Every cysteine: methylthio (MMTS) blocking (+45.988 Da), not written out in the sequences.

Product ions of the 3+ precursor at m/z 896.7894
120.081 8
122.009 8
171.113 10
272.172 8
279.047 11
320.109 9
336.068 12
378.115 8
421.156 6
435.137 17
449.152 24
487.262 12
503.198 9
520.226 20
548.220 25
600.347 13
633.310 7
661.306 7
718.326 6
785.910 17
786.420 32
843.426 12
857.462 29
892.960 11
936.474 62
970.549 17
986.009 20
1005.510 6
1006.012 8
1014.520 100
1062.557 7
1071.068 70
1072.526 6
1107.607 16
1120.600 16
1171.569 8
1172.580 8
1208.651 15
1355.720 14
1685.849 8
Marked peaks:
y2 +PR 272.172
y4 +NT 487.262
y5 +I 600.347
y6 +W 786.420
y7 +A 857.462
y8 +L 970.549
y9 +H 1107.607
y10 +T 1208.651
y11 +F 1355.720
y13²⁺ +SQ 785.910
y14 +D 1685.849
y14²⁺ 843.426
y15²⁺ +V 892.960
y16²⁺ +S 936.474
y17²⁺ +V 986.009
y18²⁺ +G 1014.520
y19²⁺ +L 1071.068
y20²⁺ +V 1120.600
b2 +LG 171.113
b3 +C 320.109
b4 +E 449.152
b5 +V 548.220
b6 +L 661.306
b7 +G 718.326
y18-H2O²⁺ 1005.510
y18-NH3²⁺ 1006.012
y19-NH3²⁺ 1062.557
a4 421.156
a5 520.226
a6 633.310
CE internal 279.047
GCE internal 336.068
CEV internal 378.115
GCEV internal 435.137
imm. F 120.081
First choice: LGCEVLGVSVDSQFTHLAWINTPR
Certainty: 90%
Modified residues: only the fixed ones | Chemical formula: C119H186N32O35S2 | Precursor mass error: +9.8 ppm | Intensity explained: 94% | Backbone bonds with an ion: 19 of 23 | Residues whose order the peaks leave open: L1-G2, S12-Q13, N21-T22, P23-R24

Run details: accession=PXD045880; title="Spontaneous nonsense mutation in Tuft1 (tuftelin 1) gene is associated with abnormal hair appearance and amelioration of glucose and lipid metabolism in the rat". The sample originates from Rattus norvegicus. Sample conditions: strain: BXH6 recombinant inbred; material: liver; genotype: wild type. The digestion used trypsin. Setup: Orbitrap Exploris 480, HCD.